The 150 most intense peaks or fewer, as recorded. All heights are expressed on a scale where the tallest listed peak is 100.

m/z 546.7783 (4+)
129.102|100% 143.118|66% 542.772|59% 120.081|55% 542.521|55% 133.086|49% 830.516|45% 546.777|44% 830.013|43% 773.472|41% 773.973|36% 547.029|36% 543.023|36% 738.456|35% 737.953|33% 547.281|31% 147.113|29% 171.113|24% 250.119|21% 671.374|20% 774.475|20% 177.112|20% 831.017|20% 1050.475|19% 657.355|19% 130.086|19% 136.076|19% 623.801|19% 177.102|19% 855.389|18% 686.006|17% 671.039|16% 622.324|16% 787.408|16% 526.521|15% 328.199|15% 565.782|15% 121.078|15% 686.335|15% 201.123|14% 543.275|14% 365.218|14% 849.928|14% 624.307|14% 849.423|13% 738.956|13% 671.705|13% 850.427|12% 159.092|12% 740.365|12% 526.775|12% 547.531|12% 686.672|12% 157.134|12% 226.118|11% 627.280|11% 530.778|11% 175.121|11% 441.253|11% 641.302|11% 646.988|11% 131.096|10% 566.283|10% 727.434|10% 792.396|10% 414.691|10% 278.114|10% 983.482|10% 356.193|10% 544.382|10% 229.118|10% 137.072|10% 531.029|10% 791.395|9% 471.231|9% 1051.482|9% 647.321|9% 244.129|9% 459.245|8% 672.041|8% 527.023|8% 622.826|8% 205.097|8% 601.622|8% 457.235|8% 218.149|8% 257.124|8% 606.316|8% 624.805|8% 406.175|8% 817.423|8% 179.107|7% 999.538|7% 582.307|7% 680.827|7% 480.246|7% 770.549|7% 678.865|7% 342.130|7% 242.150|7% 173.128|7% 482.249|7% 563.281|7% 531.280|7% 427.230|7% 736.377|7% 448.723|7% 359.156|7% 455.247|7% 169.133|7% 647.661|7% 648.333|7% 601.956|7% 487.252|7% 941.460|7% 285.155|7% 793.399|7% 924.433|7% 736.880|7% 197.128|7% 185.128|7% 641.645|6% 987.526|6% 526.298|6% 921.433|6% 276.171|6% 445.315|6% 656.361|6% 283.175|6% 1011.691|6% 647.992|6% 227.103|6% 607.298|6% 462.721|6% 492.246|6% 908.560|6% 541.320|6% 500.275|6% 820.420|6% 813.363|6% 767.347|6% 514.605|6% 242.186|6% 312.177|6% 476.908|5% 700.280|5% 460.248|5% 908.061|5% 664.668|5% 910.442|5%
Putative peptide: KDDKPEDILFKDLM[Oxidation]DFAK
Chance of being right: 99%
Lower-ranked matches: -
PTMs: oxidation on M14 | Chemical formula: C98H154N22O32S | Matched intensity: 44% | Bonds covered: 16 of 17 | Protein's organism: Arabidopsis thaliana | Observed mass: 2183.084 Da | Order taken from the database: P5-E6
Fragment assignments: 129.102 [y1-H2O], 542.772 [precursor-NH3^4 13C], 120.081 [imm F], 542.521 [precursor-NH3^4], 546.777 [precursor^4], 547.029 [precursor^4 13C], 543.023 [precursor-NH3^4 13C2], 547.281 [precursor^4 13C2], 147.113 [y1], 130.086 [y1-NH3], 855.389 [y7], 686.006 [y17^3], 622.324 [y10^2], 565.782 [y9^2], 686.335 [y17^3 13C], 201.123 [y2-NH3], 543.275 [precursor-NH3^4 13C3], 365.218 [y3], 849.928 [y14^2 13C], 849.423 [y14^2], 850.427 [y14^2 13C2], 740.365 [y6], 547.531 [precursor^4 13C3], 686.672 [y17^3 13C2], 226.118 [b2-H2O], 627.280 [y5], 530.778 [precursor-CH4SO^4], 566.283 [y9^2 13C], 792.396 [y13-NH3^2], 414.691 [b7^2], 983.482 [y8], 531.029 [precursor-CH4SO^4 13C], 791.395 [y7-CH4SO], 471.231 [b8^2], 244.129 [b2], 622.826 [y10^2 13C], 457.235 [y15^4], 218.149 [y2], 406.175 [b7-NH3^2], 817.423 [y14-CH4SO^2], 480.246 [y4], 678.865 [y11^2], 342.130 [b3-NH3], 482.249 [b12^3], 563.281 [y5-CH4SO], 531.280 [precursor-CH4SO^4 13C2], 736.377 [y12^2], 359.156 [b3], 487.252 [b4], 941.460 [b8], 924.433 [b8-NH3], 736.880 [y12^2 13C], 227.103 [b2-NH3], 607.298 [b15^3], 462.721 [b8-NH3^2], 492.246 [y8^2], 460.248 [y8-CH4SO^2], 910.442 [b15^2]

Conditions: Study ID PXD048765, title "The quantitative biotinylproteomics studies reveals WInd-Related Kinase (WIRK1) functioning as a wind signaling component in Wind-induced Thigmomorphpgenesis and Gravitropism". Organism: Arabidopsis thaliana. Spectra were acquired on Orbitrap Fusion Lumos.